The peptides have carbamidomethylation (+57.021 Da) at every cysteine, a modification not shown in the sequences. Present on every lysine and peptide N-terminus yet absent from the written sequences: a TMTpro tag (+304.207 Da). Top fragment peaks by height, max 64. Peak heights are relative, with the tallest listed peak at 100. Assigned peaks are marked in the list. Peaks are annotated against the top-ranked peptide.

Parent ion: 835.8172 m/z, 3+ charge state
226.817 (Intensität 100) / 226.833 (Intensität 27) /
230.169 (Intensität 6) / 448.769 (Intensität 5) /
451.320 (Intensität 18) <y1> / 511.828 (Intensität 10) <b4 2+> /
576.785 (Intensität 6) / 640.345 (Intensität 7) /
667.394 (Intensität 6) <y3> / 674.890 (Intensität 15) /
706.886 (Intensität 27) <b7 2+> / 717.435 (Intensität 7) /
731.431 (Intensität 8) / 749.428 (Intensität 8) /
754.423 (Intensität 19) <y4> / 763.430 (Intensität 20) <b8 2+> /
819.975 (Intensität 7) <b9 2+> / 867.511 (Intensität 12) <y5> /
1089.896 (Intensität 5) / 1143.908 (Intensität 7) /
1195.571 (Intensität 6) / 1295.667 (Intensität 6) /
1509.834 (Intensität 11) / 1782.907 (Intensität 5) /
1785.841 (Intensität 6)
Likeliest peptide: KVADNM[Oxidation]ELILSTDK
Estimated confidence: confident
Modifications: oxidation on M6
Calculated monoisotopic mass: 2504.4342 Da
Mass error: -1.8 ppm
Matched intensity: 34%
Bond coverage: 7 of 13
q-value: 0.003
Organism: Bdellovibrio bacteriovorus
Observed mass: 2504.430 Da
Order not fixed by the main ion series: K1-D4, N5-E7, T12-D13

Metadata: Source species: Bdellovibrio bacteriovorus HD100. Sample details: strain: HD100 and K-12 MG1655; material: cell pellet; genotype: wild type; medium: Ca/HEPES buffer. The proteins were cleaved with trypsin. Acquired on Orbitrap Fusion Lumos.